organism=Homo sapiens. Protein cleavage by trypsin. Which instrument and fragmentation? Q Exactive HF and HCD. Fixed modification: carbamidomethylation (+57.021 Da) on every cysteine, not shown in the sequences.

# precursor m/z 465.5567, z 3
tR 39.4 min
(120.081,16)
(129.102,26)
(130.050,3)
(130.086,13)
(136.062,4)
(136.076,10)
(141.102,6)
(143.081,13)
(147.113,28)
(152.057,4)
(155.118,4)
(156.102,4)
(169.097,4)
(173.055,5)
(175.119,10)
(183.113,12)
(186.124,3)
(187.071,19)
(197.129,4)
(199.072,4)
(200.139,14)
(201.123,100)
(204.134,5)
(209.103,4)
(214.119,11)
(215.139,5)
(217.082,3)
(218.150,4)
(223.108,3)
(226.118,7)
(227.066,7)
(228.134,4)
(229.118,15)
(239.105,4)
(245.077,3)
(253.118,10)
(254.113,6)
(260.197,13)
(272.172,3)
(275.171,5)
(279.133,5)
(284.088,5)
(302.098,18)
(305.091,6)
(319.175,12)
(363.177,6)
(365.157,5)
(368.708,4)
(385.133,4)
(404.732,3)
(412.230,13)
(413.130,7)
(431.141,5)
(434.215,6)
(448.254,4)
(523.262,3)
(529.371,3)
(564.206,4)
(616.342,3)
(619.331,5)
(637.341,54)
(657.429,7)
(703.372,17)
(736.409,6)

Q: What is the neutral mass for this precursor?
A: It comes to 1393.648 Da, via (m/z − 1.00728) × 3.

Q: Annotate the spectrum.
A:
147.113 y1+
204.134 y2+
275.171 y3+
412.230 y4+
637.341 y6+
319.175 y6++
736.409 y7+
368.708 y7++
229.118 b2+
129.102 y1-H2O+
130.086 y1-NH3+
186.124 y2-H2O+
523.262 y5-NH3+
201.123 a2+
173.055 internal-DG
187.071 internal-GE
197.129 internal-VP
209.103 internal-HA
217.082 internal-ED-CO
226.118 internal-PQ
227.066 internal-ED-H2O
245.077 internal-ED
284.088 internal-EDG-H2O
302.098 internal-EDG
363.177 internal-PQH
431.141 internal-EDGE
434.215 internal-PQHA

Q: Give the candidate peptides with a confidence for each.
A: DLEDGEVPQHAGK, firm, 99%